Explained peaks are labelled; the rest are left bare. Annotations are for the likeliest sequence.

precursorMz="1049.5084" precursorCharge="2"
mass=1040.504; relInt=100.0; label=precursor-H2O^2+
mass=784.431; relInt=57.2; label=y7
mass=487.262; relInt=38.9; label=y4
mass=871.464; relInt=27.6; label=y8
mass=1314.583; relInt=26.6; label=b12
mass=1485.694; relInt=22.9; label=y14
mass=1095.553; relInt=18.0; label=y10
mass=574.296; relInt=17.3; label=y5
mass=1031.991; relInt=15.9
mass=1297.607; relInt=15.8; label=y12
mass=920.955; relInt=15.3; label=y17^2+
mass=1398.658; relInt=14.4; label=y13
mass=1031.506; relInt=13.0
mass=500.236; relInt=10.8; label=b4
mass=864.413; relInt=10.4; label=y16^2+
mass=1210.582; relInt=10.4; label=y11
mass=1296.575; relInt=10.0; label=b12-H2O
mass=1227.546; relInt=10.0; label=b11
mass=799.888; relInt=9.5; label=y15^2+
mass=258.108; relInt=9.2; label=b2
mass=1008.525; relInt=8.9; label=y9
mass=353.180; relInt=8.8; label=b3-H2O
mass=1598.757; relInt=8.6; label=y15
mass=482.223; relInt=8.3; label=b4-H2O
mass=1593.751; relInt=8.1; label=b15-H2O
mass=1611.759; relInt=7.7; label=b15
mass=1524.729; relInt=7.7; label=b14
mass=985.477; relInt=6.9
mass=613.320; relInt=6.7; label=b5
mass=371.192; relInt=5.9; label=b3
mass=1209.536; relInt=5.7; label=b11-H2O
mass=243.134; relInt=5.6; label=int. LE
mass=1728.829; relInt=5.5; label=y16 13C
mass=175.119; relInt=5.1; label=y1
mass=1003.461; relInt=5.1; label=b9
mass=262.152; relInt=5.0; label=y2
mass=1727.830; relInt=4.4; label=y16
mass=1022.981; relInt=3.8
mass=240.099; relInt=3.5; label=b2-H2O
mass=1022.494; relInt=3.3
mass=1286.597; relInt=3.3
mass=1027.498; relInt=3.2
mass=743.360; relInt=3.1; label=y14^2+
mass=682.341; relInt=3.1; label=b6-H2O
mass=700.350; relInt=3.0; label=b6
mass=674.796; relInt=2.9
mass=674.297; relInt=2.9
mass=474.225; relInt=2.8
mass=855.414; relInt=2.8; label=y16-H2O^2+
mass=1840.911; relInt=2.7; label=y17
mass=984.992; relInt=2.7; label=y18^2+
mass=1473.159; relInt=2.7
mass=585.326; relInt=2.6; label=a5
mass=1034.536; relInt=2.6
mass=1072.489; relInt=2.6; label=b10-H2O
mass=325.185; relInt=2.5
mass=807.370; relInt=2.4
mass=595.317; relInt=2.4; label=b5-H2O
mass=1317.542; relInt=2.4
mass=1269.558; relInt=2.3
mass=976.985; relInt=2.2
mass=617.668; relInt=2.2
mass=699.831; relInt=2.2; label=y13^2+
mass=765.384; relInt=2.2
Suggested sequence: EQLELSTSDSHSPLSPQSR [firm, 99%]
Modifications: none
Precursor mass error: +2.3 ppm
Taxon: Pristionchus pacificus
Measured neutral mass: 2097.002 Da
Stretches of unproven order: P13-L14, P16-Q17

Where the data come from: The study covers Caenorhabditis briggsae and Pristionchus pacificus. Conditions of this sample: material: whole animals (gravid adults); genotype: wild type; treatment: IgG control (rabbit IgG); time: adult; extract: immunoprecipitation. enzyme=trypsin. Instrument: Q Exactive Plus; fragmentation: HCD.